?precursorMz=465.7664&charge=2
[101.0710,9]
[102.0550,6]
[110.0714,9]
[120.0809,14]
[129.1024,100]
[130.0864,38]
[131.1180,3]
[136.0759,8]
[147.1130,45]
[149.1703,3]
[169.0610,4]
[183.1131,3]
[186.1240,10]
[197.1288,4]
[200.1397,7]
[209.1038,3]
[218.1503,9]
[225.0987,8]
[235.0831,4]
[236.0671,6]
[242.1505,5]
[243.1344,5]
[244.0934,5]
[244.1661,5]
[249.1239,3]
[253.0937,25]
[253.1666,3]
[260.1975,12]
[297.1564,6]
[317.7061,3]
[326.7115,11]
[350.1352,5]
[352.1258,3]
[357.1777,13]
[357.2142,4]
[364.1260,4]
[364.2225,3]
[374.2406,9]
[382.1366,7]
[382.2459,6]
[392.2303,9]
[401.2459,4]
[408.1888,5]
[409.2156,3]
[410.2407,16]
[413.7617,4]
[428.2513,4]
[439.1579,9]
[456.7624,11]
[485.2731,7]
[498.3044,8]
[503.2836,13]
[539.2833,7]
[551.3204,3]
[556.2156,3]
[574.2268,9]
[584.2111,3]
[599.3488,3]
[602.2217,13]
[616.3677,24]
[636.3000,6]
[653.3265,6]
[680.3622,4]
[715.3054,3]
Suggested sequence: EGKLENLK
Reliability: confident
Other possibilities: nothing close
Formula: C40H71N11O14; Theoretical neutral mass: 929.5182 Da; Error: +0.1 ppm; Share of listed intensity explained: 55%; From protein: Glutamine--fructose-6-phosphate aminotransferase [isomerizing] (glmS, Q8RG65); Taxon: Fusobacterium nucleatum; Precursor neutral mass: 929.518 Da
Marked peaks: 147.1130 -> y1 | 260.1975 -> y2 | 374.2406 -> y3 | 503.2836 -> y4 | 616.3677 -> y5 | 401.2459 -> y7(2+) | 428.2513 -> b4 | 129.1024 -> y1-H2O | 130.0864 -> y1-NH3 | 357.2142 -> y3-NH3 | 485.2731 -> y4-H2O | 364.2225 -> y6-NH3(2+) | 169.0610 -> b2-H2O | 297.1564 -> b3-H2O | 410.2407 -> b4-H2O | 539.2833 -> b5-H2O | 653.3265 -> b6-H2O | 102.0550 -> a1 | 456.7624 -> precursor-H2O(2+) | 357.1777 -> internal LEN

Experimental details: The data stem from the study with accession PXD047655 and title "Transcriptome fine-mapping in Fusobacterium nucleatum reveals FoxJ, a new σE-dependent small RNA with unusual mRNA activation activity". In terms of species, the sample is from Fusobacterium nucleatum subsp. nucleatum ATCC 23726. Experimental condition: strain: ATCC 23726; material: cells; genome: NZ_CP028109.1. Proteins were subjected to digestion with trypsin. Spectra from Orbitrap Fusion, fragmentation method HCD.